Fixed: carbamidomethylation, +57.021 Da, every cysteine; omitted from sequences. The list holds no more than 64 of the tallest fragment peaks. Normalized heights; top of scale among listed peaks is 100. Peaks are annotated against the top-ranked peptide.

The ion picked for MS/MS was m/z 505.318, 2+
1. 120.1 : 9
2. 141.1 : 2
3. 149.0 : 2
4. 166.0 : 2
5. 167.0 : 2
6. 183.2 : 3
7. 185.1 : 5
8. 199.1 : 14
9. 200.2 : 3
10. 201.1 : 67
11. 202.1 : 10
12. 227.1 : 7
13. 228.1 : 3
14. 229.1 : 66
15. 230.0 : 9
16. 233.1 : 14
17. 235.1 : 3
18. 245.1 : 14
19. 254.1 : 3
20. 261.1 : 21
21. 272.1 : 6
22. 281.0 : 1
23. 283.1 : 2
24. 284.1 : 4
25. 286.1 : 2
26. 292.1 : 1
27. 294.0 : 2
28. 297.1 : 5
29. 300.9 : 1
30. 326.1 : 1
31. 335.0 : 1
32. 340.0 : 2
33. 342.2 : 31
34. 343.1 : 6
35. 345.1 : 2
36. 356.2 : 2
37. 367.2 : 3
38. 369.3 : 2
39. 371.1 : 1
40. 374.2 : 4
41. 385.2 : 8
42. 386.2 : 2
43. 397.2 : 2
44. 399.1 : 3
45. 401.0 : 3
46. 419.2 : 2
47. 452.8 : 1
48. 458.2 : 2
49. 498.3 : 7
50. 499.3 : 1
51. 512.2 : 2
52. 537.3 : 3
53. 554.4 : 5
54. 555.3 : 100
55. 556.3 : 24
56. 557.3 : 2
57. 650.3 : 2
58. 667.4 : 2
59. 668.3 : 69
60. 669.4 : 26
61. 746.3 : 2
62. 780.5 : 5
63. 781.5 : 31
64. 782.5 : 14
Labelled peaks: y1 185.1, y2 272.1, y3 385.2, y4 498.3, y5 555.3, y6 668.3, y7 781.5, b2 229.1, b3 342.2, y1-18 167.0, y2-18 254.1, y3-18 367.2, y5-18 537.3, a2 201.1, y3 M+1 386.2, y4 M+1 499.3, y5 M+1 556.3, y6 M+1 669.4, y7 M+1 782.5
ID: DLLIGLLSR(+10) [almost certain]
Monoisotopic mass: 1008.6207 Da | Explained intensity: 71%

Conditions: Sampled organism(s): Saccharomyces cerevisiae. The sample: material: chromatin fraction. The proteins were cleaved with trypsin. Fragmentation by HCD; spectra measured on Orbitrap Fusion. Expect fragment mass errors of up to 0.5 m/z.